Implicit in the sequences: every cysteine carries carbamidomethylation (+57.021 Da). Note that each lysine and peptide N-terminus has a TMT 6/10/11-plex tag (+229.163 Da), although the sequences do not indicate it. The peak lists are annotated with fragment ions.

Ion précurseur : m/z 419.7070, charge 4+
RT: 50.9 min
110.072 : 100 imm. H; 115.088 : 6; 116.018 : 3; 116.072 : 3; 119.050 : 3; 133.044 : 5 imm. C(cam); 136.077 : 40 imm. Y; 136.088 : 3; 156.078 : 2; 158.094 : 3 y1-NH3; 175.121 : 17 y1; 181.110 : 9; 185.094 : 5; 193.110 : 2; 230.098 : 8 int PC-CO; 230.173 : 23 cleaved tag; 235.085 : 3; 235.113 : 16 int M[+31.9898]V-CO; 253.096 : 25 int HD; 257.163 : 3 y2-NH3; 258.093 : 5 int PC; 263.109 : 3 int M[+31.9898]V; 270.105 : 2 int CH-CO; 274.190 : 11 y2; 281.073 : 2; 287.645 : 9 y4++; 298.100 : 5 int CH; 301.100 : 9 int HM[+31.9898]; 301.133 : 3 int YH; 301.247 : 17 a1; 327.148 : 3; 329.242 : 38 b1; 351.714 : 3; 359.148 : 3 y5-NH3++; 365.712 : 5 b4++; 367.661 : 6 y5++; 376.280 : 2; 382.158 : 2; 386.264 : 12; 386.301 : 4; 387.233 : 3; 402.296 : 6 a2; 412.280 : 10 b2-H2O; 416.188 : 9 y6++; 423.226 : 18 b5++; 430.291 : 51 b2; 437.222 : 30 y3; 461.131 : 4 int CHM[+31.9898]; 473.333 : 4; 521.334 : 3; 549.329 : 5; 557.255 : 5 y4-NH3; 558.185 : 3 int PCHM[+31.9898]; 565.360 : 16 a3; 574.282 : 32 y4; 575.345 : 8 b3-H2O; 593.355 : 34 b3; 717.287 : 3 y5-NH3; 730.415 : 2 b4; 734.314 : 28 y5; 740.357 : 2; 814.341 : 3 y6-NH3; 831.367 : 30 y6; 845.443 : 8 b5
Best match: VTYHDPCHM[+31.9898]VR (prob. 0.90)
Monoisotopic mass: 1674.7809 Da
Bonds covered: 10 of 10
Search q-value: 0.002

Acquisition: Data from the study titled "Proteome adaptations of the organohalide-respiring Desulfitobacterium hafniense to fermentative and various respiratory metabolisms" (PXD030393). The sample derives from Desulfitobacterium hafniense DCB-2. Experimental condition: strain: DCB-2; material: cells; extract: OFF-Gel peptide fraction; fraction: 10. The digest was prepared with trypsin. For these measurements the instrument was Orbitrap Fusion Lumos and fragmentation was done by HCD.